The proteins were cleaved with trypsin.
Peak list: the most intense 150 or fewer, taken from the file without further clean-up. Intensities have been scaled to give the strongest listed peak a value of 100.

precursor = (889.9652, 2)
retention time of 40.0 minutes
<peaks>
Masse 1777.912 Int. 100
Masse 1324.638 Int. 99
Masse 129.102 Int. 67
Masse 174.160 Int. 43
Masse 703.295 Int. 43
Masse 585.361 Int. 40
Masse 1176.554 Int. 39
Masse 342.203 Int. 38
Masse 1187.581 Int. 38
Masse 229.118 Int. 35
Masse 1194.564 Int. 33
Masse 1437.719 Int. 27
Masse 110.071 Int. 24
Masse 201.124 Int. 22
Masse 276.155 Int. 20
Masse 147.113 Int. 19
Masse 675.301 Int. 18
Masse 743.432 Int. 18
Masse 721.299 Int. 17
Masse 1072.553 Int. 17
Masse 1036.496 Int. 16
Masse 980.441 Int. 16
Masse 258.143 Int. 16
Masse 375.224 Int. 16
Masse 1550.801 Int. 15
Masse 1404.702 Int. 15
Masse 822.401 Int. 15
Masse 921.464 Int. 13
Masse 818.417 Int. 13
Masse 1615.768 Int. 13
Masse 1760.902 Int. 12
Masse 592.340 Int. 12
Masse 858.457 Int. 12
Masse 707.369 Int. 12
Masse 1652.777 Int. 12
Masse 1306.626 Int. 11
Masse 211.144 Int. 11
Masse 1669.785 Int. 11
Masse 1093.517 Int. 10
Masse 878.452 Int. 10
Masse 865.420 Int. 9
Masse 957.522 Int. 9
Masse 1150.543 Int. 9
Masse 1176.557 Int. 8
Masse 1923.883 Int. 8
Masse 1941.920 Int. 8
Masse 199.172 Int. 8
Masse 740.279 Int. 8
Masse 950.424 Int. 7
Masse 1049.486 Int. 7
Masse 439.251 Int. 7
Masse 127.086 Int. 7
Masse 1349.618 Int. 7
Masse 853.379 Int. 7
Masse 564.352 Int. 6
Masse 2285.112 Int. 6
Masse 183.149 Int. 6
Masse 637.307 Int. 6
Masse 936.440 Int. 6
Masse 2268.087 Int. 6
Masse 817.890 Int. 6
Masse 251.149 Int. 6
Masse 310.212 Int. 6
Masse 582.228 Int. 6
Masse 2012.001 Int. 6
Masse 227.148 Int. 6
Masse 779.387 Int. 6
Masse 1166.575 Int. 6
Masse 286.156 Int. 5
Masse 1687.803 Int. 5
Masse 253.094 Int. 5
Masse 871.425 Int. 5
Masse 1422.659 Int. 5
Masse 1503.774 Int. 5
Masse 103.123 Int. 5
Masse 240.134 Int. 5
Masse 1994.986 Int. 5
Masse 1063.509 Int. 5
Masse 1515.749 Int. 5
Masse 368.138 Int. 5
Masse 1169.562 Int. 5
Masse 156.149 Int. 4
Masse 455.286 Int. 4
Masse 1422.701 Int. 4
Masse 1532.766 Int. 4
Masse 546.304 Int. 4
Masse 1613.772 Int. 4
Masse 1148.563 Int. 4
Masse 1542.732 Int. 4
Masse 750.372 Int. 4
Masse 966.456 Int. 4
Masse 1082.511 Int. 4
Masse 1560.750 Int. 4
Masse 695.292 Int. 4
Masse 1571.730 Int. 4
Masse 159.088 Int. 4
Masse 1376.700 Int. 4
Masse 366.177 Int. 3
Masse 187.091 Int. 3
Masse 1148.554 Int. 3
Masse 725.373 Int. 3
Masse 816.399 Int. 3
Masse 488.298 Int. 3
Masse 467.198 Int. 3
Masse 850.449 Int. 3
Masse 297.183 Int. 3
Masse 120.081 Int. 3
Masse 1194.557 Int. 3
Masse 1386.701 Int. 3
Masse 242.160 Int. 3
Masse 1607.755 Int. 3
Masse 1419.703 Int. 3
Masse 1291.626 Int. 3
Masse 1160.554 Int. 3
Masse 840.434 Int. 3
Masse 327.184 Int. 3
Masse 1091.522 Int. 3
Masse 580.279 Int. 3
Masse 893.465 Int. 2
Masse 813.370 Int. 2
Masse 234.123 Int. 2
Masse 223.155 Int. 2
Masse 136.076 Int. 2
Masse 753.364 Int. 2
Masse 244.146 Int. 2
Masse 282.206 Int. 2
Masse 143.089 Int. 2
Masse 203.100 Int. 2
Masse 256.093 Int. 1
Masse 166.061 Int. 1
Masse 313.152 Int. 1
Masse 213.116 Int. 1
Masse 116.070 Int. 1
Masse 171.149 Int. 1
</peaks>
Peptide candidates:
#1 DILLHDDVDGTPLVEK, probability 0.99
Modified residues: none; Monoisotopic mass: 1777.9098 Da; Explained intensity: 55%; Bonds covered: 14 of 15; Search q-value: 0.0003; Precursor neutral mass: 1777.916 Da; Order not fixed by the main ion series: D1-I2
Fragment assignments: 110.071 is immonium H, 129.102 is y1-H2O, 147.113 is y1, 183.149 is PL-CO internal, 201.124 is a2, 211.144 is PL internal, 223.155 is LH-CO internal, 229.118 is b2, 251.149 is LH internal, 253.094 is HD internal, 258.143 is y2-H2O, 276.155 is y2, 310.212 is PLV internal, 342.203 is b3, 366.177 is LHD internal, 375.224 is y3, 455.286 is b4, 564.352 is a5, 585.361 is y5, 592.340 is b5, 637.307 is b12-H2O^2+, 707.369 is b6, 743.432 is y7, 822.401 is b7, 858.457 is y8, 921.464 is b8, 957.522 is y9, 1036.496 is b9, 1072.553 is y10, 1093.517 is b10, 1166.575 is a11, 1169.562 is y11-H2O, 1176.554 is b11-H2O, 1187.581 is y11, 1194.564 is b11, 1291.626 is b12, 1306.626 is y12-H2O, 1324.638 is y12, 1376.700 is a13, 1386.701 is b13-H2O, 1404.702 is b13, 1419.703 is y13-H2O, 1437.719 is y13, 1503.774 is b14, 1550.801 is y14